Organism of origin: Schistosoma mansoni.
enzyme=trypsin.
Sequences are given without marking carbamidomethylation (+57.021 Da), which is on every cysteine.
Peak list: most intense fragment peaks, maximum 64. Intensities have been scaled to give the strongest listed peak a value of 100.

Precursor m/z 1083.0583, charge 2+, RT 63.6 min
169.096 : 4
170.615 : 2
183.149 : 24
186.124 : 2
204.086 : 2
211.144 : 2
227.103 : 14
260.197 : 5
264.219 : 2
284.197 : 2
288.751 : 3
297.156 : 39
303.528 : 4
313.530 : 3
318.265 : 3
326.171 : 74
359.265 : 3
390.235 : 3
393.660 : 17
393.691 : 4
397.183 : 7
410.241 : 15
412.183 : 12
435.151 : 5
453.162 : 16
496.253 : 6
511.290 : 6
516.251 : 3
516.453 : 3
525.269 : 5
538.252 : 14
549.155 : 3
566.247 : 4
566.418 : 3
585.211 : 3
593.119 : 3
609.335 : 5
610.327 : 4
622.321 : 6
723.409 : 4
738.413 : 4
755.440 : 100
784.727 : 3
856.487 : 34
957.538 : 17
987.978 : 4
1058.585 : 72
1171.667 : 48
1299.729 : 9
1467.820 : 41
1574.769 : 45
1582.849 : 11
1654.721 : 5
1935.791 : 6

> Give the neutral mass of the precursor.
It is 2164.102 Da, since (m/z − 1.00728) × 2 gives that value.

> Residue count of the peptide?
It contains 20 residues.

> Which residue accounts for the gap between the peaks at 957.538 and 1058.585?
Peak-to-peak difference 101.047; matches threonine (T), residue mass 101.048.

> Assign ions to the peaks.
169.096 (internal PA); 183.149 (internal PI-CO); 211.144 (internal PI); 227.103 (internal EP); 260.197 (y2); 284.197 (internal AVL); 297.156 (internal PAQ); 326.171 (internal PID); 359.265 (y3); 397.183 (internal PNNA); 410.241 (internal PAQI); 412.183 (internal DPAQ); 453.162 (b4-NH3); 496.253 (internal PNNAV); 511.290 (internal PAQIT); 566.247 (b5-NH3); 609.335 (internal PNNAVL); 622.321 (internal PIDPAQ); 738.413 (y7-NH3); 755.440 (y7); 856.487 (y8); 957.538 (y9); 1058.585 (y10); 1171.667 (y11); 1299.729 (y12); 1467.820 (y14); 1582.849 (y15)

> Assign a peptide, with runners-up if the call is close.
QDEPIDPAQITTTPNNAVLK - almost certain, 99%

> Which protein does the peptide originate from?
Basement membrane-specific heparan sulfate proteoglycan core protein (A0A5K4F322), residues 2629 to 2648 (other genes whose proteins hold it: 1).